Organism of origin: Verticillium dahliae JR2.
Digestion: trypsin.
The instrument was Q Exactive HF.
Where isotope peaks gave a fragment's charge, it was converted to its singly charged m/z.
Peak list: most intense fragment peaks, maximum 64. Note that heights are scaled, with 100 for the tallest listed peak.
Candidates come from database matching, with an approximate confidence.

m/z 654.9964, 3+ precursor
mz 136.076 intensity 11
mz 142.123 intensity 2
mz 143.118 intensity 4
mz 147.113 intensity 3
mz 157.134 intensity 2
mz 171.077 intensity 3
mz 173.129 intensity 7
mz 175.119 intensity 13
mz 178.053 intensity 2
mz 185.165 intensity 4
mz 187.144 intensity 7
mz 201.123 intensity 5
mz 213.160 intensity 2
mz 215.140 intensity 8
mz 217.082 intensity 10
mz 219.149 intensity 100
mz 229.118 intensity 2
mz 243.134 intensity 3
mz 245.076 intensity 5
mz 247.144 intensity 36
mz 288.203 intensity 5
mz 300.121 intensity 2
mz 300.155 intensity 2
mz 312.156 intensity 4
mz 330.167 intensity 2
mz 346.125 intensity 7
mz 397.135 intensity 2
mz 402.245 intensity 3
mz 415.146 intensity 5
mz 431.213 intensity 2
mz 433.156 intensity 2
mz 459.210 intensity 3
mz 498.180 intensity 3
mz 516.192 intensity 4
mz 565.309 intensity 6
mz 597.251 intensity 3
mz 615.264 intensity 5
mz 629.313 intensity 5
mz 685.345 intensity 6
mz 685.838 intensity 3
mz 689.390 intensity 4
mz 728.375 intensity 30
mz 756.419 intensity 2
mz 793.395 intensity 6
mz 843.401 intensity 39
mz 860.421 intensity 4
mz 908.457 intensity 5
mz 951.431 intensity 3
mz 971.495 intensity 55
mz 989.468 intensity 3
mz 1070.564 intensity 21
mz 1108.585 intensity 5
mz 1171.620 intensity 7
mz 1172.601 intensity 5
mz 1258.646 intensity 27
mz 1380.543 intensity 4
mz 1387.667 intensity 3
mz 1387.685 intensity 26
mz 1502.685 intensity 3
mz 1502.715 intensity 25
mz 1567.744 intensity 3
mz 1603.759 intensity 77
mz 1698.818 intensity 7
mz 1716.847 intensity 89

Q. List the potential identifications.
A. FVITDESTVKDYYNIR, near certain, 99%

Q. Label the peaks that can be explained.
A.
- 219.149: a2
- 1716.847: y14
- 1603.759: y13
- 971.495: y7
- 843.401: y6
- 247.144: b2
- 728.375: y5
- 1258.646: y10
- 1387.685: y11
- 1502.715: y12
- 1070.564: y8
- 175.119: y1
- 136.076: imm Y
- 217.082: int TD
- 215.140: int IT
- 1171.620: y9
- 173.129: int TV-CO
- 187.144: int IT-CO
- 346.125: int TDE
- 685.345: y11-H2O^2
- 565.309: y4
- 288.203: y2
- 245.076: int DE
- 908.457: y15^2
- 201.123: int TV
- 185.165: int VI-CO
- 312.156: int ITD-H2O
- 685.838: y11-NH3^2
- 459.210: int ITDE
- 402.245: y3
- 433.156: int TDES
- 330.167: int ITD
- 213.160: int VI

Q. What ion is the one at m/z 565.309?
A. The ion y4 gives the peak at m/z 565.309; it corresponds to the last 4 residues (YNIR), charge 1+.

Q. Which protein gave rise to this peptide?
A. ATP-dependent RNA helicase DOB1 (BJF96_g3877, A0AA44WN79), residues 657 to 672; number of other genes with the same peptide: 1.

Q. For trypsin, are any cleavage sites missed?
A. The chain stayed uncut after K10, which makes 1.

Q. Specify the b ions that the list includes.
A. b2.